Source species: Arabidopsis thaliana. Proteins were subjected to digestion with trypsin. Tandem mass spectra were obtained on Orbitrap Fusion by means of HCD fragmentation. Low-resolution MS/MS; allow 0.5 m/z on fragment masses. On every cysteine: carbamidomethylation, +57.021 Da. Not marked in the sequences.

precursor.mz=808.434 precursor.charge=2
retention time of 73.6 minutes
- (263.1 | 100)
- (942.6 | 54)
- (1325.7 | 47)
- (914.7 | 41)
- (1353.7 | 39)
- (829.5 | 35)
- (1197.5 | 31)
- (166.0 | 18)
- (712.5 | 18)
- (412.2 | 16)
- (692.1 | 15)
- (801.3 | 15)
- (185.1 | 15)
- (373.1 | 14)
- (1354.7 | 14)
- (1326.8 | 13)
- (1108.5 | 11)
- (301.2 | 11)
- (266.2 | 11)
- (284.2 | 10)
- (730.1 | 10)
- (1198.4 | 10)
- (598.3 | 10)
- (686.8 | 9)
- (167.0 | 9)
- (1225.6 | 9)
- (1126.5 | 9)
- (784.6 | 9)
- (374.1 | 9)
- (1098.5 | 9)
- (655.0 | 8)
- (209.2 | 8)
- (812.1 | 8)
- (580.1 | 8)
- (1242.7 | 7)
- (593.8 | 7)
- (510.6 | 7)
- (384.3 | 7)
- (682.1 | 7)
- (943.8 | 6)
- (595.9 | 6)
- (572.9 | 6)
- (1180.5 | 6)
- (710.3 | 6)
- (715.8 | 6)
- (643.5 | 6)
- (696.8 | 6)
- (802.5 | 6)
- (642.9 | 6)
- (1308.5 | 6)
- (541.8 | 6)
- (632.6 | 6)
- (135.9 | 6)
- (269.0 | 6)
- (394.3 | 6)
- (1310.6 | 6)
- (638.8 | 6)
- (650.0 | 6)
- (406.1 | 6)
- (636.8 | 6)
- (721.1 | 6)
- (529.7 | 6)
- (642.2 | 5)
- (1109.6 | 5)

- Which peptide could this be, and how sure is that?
  RQINMSVLPSVQPF
Chance of being right: 0.99
Could also be: none in contention

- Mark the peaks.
  y1+ (166.0); y2+ (263.1); y3-H2O+ (373.1); b5+ (643.5); b6+ (730.1); a7+ (801.3); b7+ (829.5); b8+ (942.6); b8+ M+1 (943.8); b10-H2O+ (1108.5); b10+ (1126.5); b11+ (1225.6); b12+ (1353.7); b12+ M+1 (1354.7)

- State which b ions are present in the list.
  b5, b6, b7, b8, b10, b11 and b12.